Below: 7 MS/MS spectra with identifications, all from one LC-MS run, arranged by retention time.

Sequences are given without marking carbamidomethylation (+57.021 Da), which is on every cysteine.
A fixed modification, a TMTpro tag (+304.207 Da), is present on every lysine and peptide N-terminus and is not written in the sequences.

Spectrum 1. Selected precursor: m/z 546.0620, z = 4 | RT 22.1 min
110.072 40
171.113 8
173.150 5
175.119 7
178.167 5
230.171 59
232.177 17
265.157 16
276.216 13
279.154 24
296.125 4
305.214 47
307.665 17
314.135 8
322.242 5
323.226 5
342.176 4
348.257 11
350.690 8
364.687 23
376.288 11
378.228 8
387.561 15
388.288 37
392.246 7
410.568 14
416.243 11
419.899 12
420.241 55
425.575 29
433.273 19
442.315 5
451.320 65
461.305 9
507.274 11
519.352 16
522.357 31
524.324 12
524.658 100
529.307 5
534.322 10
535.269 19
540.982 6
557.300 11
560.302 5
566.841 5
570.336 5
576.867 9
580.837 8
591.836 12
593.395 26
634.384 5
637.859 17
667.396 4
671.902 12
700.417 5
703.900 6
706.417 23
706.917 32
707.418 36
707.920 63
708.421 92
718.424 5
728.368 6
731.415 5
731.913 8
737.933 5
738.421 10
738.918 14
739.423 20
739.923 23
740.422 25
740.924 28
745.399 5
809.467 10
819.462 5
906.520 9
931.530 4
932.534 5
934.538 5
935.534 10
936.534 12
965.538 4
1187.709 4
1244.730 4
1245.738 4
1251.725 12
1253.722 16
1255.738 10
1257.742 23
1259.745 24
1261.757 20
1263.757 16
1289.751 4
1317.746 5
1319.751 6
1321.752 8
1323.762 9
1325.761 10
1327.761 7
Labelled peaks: immonium H at 110.072 | b2++ at 279.154 | internal PTD-H2O at 296.125 | cleaved tag at 305.214 | b3++ at 307.665 | internal PTD at 314.135 | b4++ at 364.687 | b5+++ at 387.561 | a1 at 392.246 | b1 at 420.241 | b6+++ at 425.575 | y1 at 451.320 | y2 at 522.357 | a2 at 529.307 | b2 at 557.300 | b5++ at 580.837 | y3 at 593.395 | b6++ at 637.859 | y4 at 708.421 | y8-NH3++ at 718.424 | b4 at 728.368 | y5 at 809.467 | y6 at 906.520
Possible peptides:
1. DHGNKNPTDAAK as its M+1 isotope - 99%
Theoretical neutral mass: 2179.2167 Da
Share of listed intensity explained: 34%
Observed mass: 2180.219 Da (M+1 peak)
Order not shown by the fragments: none

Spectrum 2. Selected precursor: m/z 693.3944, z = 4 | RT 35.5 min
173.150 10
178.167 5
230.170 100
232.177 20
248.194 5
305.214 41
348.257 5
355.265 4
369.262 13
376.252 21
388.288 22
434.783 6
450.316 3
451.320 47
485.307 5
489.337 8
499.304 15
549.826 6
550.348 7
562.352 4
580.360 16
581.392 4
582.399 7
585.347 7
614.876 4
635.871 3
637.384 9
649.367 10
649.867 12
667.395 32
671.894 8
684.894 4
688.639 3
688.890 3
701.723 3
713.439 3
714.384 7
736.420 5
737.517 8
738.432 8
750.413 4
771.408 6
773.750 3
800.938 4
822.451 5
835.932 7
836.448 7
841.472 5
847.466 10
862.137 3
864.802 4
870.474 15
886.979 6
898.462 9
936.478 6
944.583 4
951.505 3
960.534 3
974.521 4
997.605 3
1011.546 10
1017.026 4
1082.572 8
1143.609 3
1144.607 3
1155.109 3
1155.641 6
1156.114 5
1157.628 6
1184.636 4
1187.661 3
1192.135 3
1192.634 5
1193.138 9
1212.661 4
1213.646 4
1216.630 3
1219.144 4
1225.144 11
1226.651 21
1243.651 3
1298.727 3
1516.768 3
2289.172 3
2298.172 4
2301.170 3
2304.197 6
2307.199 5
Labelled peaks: cleaved tag at 305.214 | b1++ at 369.262 | b2++ at 434.783 | y1 at 451.320 | b3++ at 499.304 | b4++ at 549.826 | y4++ at 550.348 | y2-H2O at 562.352 | y2 at 580.360 | b5++ at 585.347 | y5++ at 614.876 | b6++ at 649.867 | y3 at 667.395 | y6++ at 671.894 | precursor-H2O++++ at 688.639 | precursor-NH3++++ at 688.890 | b10+++ at 701.723 | b7++ at 714.384 | y7++ at 736.420 | b1 at 737.517 | b8++ at 771.408 | b12+++ at 773.750 | y8++ at 800.938 | b9++ at 835.932 | y9++ at 836.448 | y10++ at 886.979 | y11++ at 951.505 | b3 at 997.605 | y12++ at 1017.026 | b6 at 1298.727
Possible peptides:
1. KMETAEENEKSEK as its M+1 isotope - 99%
Theoretical neutral mass: 2768.5372 Da
Share of listed intensity explained: 39%
Observed mass: 2769.548 Da (M+1 peak)
Order not shown by the fragments: none

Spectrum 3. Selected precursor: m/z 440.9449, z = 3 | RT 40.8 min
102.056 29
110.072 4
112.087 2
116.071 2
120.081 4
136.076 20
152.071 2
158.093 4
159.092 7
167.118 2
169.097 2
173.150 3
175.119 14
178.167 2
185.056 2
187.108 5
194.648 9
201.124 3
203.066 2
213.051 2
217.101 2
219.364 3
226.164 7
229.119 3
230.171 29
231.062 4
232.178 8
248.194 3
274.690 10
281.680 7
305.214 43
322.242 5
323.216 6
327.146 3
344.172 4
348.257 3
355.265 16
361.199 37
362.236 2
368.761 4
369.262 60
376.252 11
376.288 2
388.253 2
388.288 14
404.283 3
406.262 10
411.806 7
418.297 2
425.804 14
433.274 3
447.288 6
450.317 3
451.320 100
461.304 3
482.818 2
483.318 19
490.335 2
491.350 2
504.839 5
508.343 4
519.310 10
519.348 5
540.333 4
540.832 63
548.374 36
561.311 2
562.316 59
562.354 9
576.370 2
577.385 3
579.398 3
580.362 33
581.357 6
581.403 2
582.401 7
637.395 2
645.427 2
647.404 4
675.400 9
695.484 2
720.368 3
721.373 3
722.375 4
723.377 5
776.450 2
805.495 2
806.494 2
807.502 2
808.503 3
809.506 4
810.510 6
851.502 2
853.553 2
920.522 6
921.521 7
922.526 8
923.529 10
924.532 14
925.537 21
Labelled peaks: y1++ at 226.164 | y2++ at 274.690 | cleaved tag at 305.214 | y3++ at 323.216 | a1 at 348.257 | b1 at 376.252 | b2 at 447.288 | y1 at 451.320 | y2 at 548.374 | b3 at 562.316 | y3 at 645.427 | a4 at 647.404 | b4 at 675.400 | b6-H2O at 851.502
Possible peptides:
1. AADLPPK as its M+1 isotope - 95%
Theoretical neutral mass: 1318.8106 Da
Share of listed intensity explained: 31%
Observed mass: 1319.813 Da (M+1 peak)
Order not shown by the fragments: none

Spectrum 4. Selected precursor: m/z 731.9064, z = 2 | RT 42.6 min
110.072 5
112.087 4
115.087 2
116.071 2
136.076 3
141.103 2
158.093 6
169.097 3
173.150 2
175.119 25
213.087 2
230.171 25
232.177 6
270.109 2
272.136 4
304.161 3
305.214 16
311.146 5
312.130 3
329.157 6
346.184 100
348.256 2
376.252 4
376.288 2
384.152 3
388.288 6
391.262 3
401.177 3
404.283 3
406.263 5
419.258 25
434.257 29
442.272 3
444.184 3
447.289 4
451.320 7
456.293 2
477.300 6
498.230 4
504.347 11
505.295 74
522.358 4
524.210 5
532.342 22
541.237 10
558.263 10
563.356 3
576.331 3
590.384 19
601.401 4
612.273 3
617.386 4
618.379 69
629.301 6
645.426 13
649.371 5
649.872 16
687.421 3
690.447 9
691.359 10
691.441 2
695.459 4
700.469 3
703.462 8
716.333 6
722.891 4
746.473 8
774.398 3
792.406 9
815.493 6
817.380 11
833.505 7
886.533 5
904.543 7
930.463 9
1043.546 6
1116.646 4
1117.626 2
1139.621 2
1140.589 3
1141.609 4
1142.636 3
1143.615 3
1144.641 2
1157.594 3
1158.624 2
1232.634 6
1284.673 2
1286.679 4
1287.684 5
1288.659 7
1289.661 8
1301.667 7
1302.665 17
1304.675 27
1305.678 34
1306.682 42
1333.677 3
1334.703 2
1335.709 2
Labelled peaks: immonium R-NH3 at 112.087 | y1-NH3 at 158.093 | y1 at 175.119 | internal PDG at 270.109 | y2-NH3 at 272.136 | cleaved tag at 305.214 | y3-NH3 at 329.157 | y3 at 346.184 | internal PDGN at 384.152 | a1 at 391.262 | b1 at 419.258 | y4-NH3 at 444.184 | a2 at 504.347 | b2 at 532.342 | y5-NH3 at 541.237 | y5 at 558.263 | y6-NH3 at 612.273 | y6 at 629.301 | b3 at 645.426 | y7 at 716.333 | precursor-NH3++ at 722.891 | b4 at 746.473 | b5-H2O at 815.493 | y8 at 817.380 | b5 at 833.505 | b6-H2O at 886.533 | b6 at 904.543 | y9 at 930.463 | y10 at 1043.546 | b10 at 1287.684
Possible peptides:
1. NILTSAPDGNR as its M+1 isotope - 99%
Theoretical neutral mass: 1460.7908 Da
Share of listed intensity explained: 37%
Observed mass: 1461.798 Da (M+1 peak)
Order not shown by the fragments: P7-D8, G9-N10

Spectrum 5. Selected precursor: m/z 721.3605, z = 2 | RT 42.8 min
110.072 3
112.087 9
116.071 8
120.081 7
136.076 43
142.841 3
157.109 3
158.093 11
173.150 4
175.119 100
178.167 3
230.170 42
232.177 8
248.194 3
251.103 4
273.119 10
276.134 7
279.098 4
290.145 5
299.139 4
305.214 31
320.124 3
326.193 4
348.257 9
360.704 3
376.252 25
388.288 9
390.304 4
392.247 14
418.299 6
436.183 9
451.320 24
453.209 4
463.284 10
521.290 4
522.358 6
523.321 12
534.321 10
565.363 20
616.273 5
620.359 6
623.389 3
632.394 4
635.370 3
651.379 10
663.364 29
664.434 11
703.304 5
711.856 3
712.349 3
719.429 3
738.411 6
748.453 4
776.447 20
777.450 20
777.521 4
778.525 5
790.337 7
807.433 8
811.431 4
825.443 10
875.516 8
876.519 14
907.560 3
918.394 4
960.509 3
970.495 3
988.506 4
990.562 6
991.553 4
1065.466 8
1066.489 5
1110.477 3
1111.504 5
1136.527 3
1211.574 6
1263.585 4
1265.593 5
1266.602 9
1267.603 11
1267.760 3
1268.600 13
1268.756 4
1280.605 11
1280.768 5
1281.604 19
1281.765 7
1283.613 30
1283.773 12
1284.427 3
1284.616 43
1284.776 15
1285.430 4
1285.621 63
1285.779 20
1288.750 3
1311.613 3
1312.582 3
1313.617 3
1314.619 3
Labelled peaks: immonium R-NH3 at 112.087 | immonium F at 120.081 | immonium Y at 136.076 | y1-H2O at 157.109 | y1-NH3 at 158.093 | y1 at 175.119 | y2-NH3 at 273.119 | y2 at 290.145 | cleaved tag at 305.214 | a1 at 348.257 | b1 at 376.252 | y3-NH3 at 436.183 | y3 at 453.209 | b2 at 523.321 | y4 at 616.273 | a3 at 623.389 | b3 at 651.379 | y5 at 703.304 | precursor-H2O++ at 711.856 | precursor-NH3++ at 712.349 | b4 at 738.411 | y6 at 790.337 | b5-H2O at 807.433 | b5 at 825.443 | y7 at 918.394 | a6 at 960.509 | b6-H2O at 970.495 | b6 at 988.506 | y8 at 1065.466 | b8 at 1266.602 | b8 13C at 1267.603 | b8 13C2 at 1268.600
Possible peptides:
1. AFQSSYYDR as its M+1 isotope - 99%
Theoretical neutral mass: 1439.7006 Da
Share of listed intensity explained: 38%
Observed mass: 1440.706 Da (M+1 peak)
Order not shown by the fragments: none

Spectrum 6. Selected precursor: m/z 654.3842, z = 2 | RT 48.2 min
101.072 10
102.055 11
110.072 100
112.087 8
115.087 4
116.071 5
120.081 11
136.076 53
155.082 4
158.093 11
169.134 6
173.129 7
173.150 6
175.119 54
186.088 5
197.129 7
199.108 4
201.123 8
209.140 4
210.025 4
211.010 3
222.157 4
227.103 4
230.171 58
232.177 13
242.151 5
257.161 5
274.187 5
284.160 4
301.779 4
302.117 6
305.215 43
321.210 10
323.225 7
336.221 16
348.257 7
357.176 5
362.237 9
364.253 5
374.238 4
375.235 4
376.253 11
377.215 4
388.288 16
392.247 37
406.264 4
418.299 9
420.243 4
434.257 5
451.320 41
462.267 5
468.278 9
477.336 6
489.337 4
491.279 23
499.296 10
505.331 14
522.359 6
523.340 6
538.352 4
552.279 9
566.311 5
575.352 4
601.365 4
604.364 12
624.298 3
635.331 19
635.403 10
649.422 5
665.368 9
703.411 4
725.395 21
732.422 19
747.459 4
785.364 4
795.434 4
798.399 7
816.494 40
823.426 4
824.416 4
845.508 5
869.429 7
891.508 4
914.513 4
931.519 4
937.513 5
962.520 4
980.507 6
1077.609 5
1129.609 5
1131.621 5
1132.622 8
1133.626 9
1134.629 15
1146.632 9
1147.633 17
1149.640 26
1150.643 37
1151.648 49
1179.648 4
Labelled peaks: immonium Q at 101.072 | immonium R-NH3 at 112.087 | y1-NH3 at 158.093 | y1 at 175.119 | y2-NH3 at 257.161 | y2 at 274.187 | cleaved tag at 305.215 | a1 at 348.257 | y3 at 375.235 | b1 at 376.253 | y4 at 462.267 | b2 at 491.279 | y5 at 575.352 | b3 at 604.364 | y6 at 703.411 | b4 at 732.422 | y7 at 816.494 | b5 at 845.508 | y8 at 931.519
Possible peptides:
1. ADLQLSTVR as its M+1 isotope - 99%
Theoretical neutral mass: 1305.7577 Da
Share of listed intensity explained: 23%
Observed mass: 1306.754 Da (M+1 peak)
Order not shown by the fragments: none

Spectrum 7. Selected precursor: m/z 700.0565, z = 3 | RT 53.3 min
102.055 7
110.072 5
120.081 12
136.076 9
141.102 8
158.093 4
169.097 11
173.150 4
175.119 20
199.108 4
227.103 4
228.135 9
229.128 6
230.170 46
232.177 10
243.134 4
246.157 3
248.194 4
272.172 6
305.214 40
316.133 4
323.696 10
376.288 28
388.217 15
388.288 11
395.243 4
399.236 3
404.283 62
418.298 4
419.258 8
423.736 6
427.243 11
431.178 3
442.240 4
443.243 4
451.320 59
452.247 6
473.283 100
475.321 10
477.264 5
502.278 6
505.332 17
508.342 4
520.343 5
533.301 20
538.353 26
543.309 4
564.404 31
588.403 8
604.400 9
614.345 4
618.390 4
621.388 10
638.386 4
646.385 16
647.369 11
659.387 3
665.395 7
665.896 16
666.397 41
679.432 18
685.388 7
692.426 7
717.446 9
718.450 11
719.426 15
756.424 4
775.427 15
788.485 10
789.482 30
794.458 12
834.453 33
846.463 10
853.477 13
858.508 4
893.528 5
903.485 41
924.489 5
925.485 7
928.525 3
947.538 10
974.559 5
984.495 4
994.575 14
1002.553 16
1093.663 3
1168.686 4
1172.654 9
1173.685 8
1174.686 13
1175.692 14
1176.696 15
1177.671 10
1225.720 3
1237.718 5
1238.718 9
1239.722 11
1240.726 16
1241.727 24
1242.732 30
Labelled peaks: immonium E at 102.055 | cleaved tag at 305.214 | y5-CH4SO++ at 395.243 | b1 at 419.258 | y5++ at 427.243 | y1 at 451.320 | y2-H2O at 520.343 | b2 at 533.301 | y2 at 538.353 | a3 at 618.390 | y3-CH4SO at 621.388 | b3 at 646.385 | y3 at 685.388 | y4-CH4SO at 692.426 | y4 at 756.424 | b4 at 775.427 | y5-CH4SO at 789.482 | b5 at 846.463 | y5 at 853.477 | b6 at 903.485 | a7 at 974.559 | b7 at 1002.553
Possible peptides:
1. NNLEAGVIEPAM(+15.99)SK as its M+1 isotope - 99%
Theoretical neutral mass: 2096.1433 Da
Share of listed intensity explained: 28%
Observed mass: 2097.148 Da (M+1 peak)
Order not shown by the fragments: I8-E9

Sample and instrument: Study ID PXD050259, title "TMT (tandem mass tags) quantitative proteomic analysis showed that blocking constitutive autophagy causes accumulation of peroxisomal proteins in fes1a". Organism of origin: Arabidopsis thaliana. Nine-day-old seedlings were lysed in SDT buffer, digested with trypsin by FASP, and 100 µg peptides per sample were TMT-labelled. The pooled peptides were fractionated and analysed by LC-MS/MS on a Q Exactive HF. The protease here was trypsin. Instrument used: Q Exactive HF. Fragmentation used: HCD.